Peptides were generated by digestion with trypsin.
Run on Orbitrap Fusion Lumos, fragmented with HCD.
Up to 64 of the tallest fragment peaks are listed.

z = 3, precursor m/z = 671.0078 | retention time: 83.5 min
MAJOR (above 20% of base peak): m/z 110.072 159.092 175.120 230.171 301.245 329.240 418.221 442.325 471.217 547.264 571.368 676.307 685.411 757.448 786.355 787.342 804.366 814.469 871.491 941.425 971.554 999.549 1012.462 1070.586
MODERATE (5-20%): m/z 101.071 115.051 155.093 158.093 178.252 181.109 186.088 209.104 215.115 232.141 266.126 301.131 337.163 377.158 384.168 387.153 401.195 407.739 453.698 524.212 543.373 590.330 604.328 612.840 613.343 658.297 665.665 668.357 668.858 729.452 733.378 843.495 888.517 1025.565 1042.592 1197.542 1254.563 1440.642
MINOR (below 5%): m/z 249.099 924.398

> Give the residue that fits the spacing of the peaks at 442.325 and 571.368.
Between the peaks lies a gap of 129.043, matching glutamate (E), for which the residue mass is 129.043.

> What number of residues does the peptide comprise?
Residue count: 15.

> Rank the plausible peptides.
(+229.16)-VLEWGGQAHQEEWGR
Conf.: 0.99

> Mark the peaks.
175.120  y1
232.141  y2
418.221  y3
547.264  y4
676.307  y5
804.366  y6
941.425  y7
471.217  y7++
1012.462  y8
1197.542  y10
1254.563  y11
1440.642  y12
329.240  b1
442.325  b2
571.368  b3
757.448  b4
814.469  b5
871.491  b6
999.549  b7
1070.586  b8
604.328  b9++
668.357  b10++
158.093  y1-NH3
215.115  y2-NH3
401.195  y3-NH3
658.297  y5-H2O
786.355  y6-H2O
787.342  y6-NH3
924.398  y7-NH3
301.245  a1
543.373  a3
729.452  a4
843.495  a6
971.554  a7
1042.592  a8
115.051  GG internal
181.109  AH-CO internal
186.088  GQ internal
209.104  AH internal
266.126  HQ internal
301.131  WGG internal
337.163  QAH internal
387.153  QEE internal
524.212  HQEE internal
101.071  immonium Q
110.072  immonium H
159.092  immonium W
230.171  whole tag
668.858  b10++ M+1

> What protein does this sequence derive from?
Shikimate dehydrogenase (NADP(+)) (aroE, B8FQ94), residues 184 to 198.

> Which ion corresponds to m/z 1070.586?
What appears at m/z 1070.586 is b8, namely the first 8 residues (VLEWGGQA), charge 1+.

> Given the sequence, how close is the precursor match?
Taking 671.0043 as the calculated m/z, the error equals +5.2 ppm.

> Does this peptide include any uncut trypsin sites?
No, none.